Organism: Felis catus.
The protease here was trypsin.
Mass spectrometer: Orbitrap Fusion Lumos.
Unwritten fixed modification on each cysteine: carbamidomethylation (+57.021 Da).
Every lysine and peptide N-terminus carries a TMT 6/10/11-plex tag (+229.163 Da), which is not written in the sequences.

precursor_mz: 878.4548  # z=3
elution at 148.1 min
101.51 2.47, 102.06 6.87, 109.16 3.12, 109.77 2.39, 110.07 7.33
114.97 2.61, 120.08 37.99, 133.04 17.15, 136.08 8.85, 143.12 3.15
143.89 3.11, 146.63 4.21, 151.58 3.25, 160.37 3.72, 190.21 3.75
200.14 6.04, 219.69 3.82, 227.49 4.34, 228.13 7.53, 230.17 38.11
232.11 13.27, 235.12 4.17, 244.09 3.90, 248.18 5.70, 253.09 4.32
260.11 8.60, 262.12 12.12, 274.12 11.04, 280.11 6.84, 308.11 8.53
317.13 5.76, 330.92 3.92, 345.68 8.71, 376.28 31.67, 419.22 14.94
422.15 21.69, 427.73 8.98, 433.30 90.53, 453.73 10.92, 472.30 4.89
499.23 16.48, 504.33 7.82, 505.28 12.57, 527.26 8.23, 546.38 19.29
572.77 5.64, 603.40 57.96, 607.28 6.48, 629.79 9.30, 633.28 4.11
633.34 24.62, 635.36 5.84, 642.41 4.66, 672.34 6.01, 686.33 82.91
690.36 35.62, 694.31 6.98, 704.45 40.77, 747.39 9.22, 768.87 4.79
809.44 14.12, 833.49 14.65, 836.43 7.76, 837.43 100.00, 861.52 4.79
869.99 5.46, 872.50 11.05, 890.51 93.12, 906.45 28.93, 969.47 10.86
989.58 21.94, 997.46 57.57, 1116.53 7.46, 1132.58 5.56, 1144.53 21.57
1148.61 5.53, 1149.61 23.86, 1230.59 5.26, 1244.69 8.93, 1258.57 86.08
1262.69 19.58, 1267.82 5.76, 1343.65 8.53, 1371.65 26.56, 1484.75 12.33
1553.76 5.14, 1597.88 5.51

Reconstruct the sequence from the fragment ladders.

Taking the precursor at m/z 878.4548 with its charge of 3+, we get a neutral mass of 2632.343 Da.

y series, read from the C-terminus, starting from water plus a proton (19.018):
y1 376.28: +357.26 = K(+229.16)
y2 433.30: +57.02 = G
y3 546.38: +113.08 = L/I
y4 603.40: +57.02 = G
y5 704.45: +101.05 = T
y6 833.49: +129.04 = E
y7 890.51: +57.02 = G
y8 989.58: +99.07 = V
y9 1149.61: +160.03 = C(+57.02)
y10 1262.69: +113.08 = L/I
Gap between the last y ion and the whole peptide (MH+): 1370.66 = a stretch that the mass alone does not identify

Start at 1.007 (a proton) and follow the b series from the N-terminus:
b(n) 505.28: +504.27 = a gap that may be F + Q, or M(+15.99) + Q, after taking off the terminal +229.16 (this step gives no order)
b(n) 633.34: +128.06 = Q
b(n) 690.36: +57.02 = G
b(n) 837.43: +147.07 = F
b(n) 997.46: +160.03 = C(+57.02)
b(n) 1144.53: +147.07 = F
b(n) 1258.57: +114.04 = N
b(n) 1371.65: +113.08 = L/I
b(n) 1484.75: +113.10 = L/I

The steps fix <504.27>QGFCFNLLCVGETGLGK, where a mass stands for residues that they leave open. L is written for L/I.

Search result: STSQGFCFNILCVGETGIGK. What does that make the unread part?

The gap of 504.27 is (tmt)-STS, calculated 504.275.
Its calculated mass is 2632.339 Da, and the precursor gives 2632.343.

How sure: very high, 99%
Fragment annotation: imm(E) (102.06) | imm(F) (120.08) | imm(C(cam)) (133.04) | internal NI-CO (200.14) | internal NI (228.13) | whole tag (230.17) | internal CV-CO (232.11) | internal CV (260.11) | internal FN (262.12) | internal LC (274.12) | internal FC-CO (280.11) | internal FC (308.11) | internal CVG (317.13) | y1+ (376.28) | internal CFN (422.15) | y2+ (433.30) | b3+ (505.28) | y3+ (546.38) | y4+ (603.40) | b4+ (633.34) | b5+ (690.36) | y5+ (704.45) | a6+ (809.44) | y6+ (833.49) | b6+ (837.43) | y7-H2O+ (872.50) | y7+ (890.51) | a7+ (969.47) | y8+ (989.58) | b7+ (997.46) | a8+ (1116.53) | y9-NH3+ (1132.58) | b8+ (1144.53) | y9+ (1149.61) | y10-H2O+ (1244.69) | b9+ (1258.57) | y10+ (1262.69) | a10+ (1343.65) | b10+ (1371.65) | b11+ (1484.75)